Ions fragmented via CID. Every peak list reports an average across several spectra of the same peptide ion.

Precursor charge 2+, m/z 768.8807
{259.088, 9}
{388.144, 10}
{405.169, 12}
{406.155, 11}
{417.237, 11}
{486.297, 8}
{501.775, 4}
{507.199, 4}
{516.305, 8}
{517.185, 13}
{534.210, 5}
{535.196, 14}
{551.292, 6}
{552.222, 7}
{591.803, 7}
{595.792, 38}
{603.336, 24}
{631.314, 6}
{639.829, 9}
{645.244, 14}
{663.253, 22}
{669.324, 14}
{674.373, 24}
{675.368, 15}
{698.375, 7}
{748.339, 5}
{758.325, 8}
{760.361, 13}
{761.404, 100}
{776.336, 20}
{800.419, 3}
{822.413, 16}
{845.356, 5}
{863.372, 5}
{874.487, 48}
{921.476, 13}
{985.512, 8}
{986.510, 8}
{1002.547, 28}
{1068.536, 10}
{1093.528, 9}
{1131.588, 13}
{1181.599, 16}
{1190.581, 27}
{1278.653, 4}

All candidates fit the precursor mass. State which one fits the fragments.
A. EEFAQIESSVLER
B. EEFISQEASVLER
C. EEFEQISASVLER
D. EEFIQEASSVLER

Final answer: C, EEFEQISASVLER. Ion matches (b and y): 8 for A, 10 for B, 17 for C and 10 for D.

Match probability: 0.99
Annotated peaks: 259.088 -> b2, 388.144 -> b3-H2O, 405.169 -> internal FEQ, 406.155 -> b3, 417.237 -> y3, 501.775 -> y9++, 507.199 -> a4, 516.305 -> y4, 517.185 -> b4-H2O, 534.210 -> internal EFEQ, 535.196 -> b4, 603.336 -> y5, 631.314 -> y11-NH3++, 639.829 -> y11++, 645.244 -> b5-H2O, 663.253 -> b5, 674.373 -> y6, 675.368 -> y6 iso1, 748.339 -> a6, 758.325 -> b6-H2O, 760.361 -> precursor-NH3++, 761.404 -> y7, 776.336 -> b6, 845.356 -> b7-H2O, 863.372 -> b7, 874.487 -> y8, 985.512 -> y9-NH3, 986.510 -> y9-NH3 iso1, 1002.547 -> y9, 1131.588 -> y10, 1278.653 -> y11